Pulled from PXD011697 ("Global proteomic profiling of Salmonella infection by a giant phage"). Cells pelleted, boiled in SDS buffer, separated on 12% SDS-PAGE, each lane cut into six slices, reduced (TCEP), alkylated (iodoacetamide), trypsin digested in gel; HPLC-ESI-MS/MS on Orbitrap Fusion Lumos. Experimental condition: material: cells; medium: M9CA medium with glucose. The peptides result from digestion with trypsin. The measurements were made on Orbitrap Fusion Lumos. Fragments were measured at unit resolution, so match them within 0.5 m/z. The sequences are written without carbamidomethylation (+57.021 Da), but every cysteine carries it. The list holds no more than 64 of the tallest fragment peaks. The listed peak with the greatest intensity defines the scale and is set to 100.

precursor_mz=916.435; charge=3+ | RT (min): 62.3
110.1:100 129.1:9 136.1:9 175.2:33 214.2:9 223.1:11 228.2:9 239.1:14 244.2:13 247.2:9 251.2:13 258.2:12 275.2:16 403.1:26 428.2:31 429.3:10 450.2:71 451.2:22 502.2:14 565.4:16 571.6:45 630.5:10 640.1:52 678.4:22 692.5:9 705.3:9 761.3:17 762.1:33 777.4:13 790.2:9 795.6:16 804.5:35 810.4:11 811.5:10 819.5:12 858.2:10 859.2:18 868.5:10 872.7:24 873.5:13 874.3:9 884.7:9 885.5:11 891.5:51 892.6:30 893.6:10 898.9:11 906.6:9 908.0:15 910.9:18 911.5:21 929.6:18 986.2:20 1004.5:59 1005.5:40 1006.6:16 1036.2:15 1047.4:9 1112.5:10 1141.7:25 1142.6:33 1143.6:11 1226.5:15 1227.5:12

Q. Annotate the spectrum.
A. 175.2 (y1), 450.2 (y3), 565.4 (y4), 678.4 (y5), 777.4 (y6), 891.5 (y7), 1004.5 (y8), 1141.7 (y9), 571.6 (y9^2+), 640.1 (y10^2+), 428.2 (b4), 705.3 (b7), 868.5 (b8), 1226.5 (b11), 872.7 (b16^2+), 986.2 (b18^2+), 239.1 (b2-NH3), 228.2 (a2), 110.1 (imm H), 136.1 (imm Y), 429.3 (b4 iso1), 451.2 (y3 iso1), 892.6 (y7 iso1), 1005.5 (y8 iso1), 1227.5 (b11 iso1)

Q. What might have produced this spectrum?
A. VRGDYGGYQDDSGVHHLNVLDFQR (0.99)

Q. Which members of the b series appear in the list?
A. b4, b7, b8, b11, b16 and b18.